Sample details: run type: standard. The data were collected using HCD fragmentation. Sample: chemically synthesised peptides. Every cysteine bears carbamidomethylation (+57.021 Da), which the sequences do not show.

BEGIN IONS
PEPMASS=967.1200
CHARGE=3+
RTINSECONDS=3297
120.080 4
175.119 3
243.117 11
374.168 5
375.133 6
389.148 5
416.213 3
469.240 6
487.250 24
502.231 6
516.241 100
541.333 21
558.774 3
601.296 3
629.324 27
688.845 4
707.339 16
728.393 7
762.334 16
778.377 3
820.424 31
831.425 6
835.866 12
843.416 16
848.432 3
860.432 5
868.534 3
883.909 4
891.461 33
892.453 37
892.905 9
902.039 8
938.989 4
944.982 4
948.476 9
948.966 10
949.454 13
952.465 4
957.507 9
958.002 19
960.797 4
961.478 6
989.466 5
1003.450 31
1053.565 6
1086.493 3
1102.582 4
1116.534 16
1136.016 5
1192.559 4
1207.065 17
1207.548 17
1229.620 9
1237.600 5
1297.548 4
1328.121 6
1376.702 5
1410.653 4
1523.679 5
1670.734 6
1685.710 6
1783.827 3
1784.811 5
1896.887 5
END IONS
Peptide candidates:
1) INSTAPFEEQENYFLLCDVLPEDR, 99%
Modifications: only the fixed ones
Elemental formula: C128H191N31O44S
Calculated monoisotopic mass: 2898.3382 Da
Precursor mass error: -0.0 ppm
Intensity explained: 47%
Neutral mass: 2898.338 Da
Residues the ladder does not order: I1-T4, P6-E9, Q10-Y13, P21-D23
Peaks accounted for:
175.119 → y1
516.241 → y4
629.324 → y5
728.393 → y6
843.416 → y7
1003.450 → y8
502.231 → y8(2+)
1116.534 → y9
558.774 → y9(2+)
1229.620 → y10
1376.702 → y11
688.845 → y11(2+)
1207.065 → y19(2+)
416.213 → b4
487.250 → b5
989.466 → b9
1523.679 → b13
1670.734 → b14
1783.827 → b15
1896.887 → b16
1328.121 → y22-NH3(2+)
469.240 → b5-H2O
374.168 → int. PFE
375.133 → int. CDV
389.148 → int. LCD
120.080 → imm(F)